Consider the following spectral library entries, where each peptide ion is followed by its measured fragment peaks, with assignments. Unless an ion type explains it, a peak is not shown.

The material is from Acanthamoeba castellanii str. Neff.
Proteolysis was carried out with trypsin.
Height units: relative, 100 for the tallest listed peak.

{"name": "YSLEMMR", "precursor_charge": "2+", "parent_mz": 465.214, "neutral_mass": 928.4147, "mz": [136.076,173.129,175.119,201.123,215.138,223.108,243.135,251.103,289.132,330.168,420.173,437.200,566.243,679.326,766.359], "relInt": [100,6,15,5,4,25,4,10,5,4,4,19,38,64,84], "annotation": ["Imm-Y","int(SL-CO)","y1","int(SL)","int(LE-CO)","a2","int(LE)","b2","y2-NH3","int(SLE)","y3-NH3","y3","y4","y5","y6"]}
Estimated probability: 99%

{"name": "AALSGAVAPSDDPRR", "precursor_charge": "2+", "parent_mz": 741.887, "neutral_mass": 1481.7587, "mz": [175.119,428.273,457.234,471.254,543.299,570.326,641.363,670.845,825.382,842.409,896.417,913.445,1055.497,1140.572,1227.600,1482.766], "relInt": [4,15,2,2,4,3,3,1,2,4,2,3,2,1,2,100], "annotation": ["y1","y3","y8++","b6","y4","b7","b8","y13++","y7-NH3","y7","y8-NH3","y8","b12","y11","y12","prec"]}
Estimated probability: 99%

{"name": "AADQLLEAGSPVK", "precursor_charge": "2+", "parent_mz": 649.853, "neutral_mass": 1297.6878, "mz": [115.087,129.103,130.087,143.082,147.113,244.093,258.108,343.235,357.177,386.168,430.268,471.258,487.288,499.249,558.325,669.360,687.368,800.451,913.537,1041.589,1156.617], "relInt": [13,36,10,15,19,28,11,27,12,14,9,8,16,10,27,10,49,100,46,9,15], "annotation": ["a2","y1-H2O","y1-NH3","b2","y1","int(DQ)","b3","y3","int(DQL)","b4","y4","a5","y5","b5","y6","y7-H2O","y7","y8","y9","y10","y11"]}
Estimated probability: 99%

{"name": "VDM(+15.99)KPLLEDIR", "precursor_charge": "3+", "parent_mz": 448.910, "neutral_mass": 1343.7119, "mz": [175.119,187.108,215.103,263.070,276.137,288.203,403.230,532.273,568.301,645.357,700.370,758.438,855.494,983.588,1130.621,1181.654,1245.647], "relInt": [12,5,4,7,4,54,8,14,5,12,3,5,100,12,7,8,11], "annotation": ["y1","a2","b2","int(DM(+15.99))","int(M(+15.99)K)","y2","y3","y4","int(PLLED)","y5","b6","y6","y7","y8","y9","y10-CH4SO","y10"]}
Estimated probability: 99%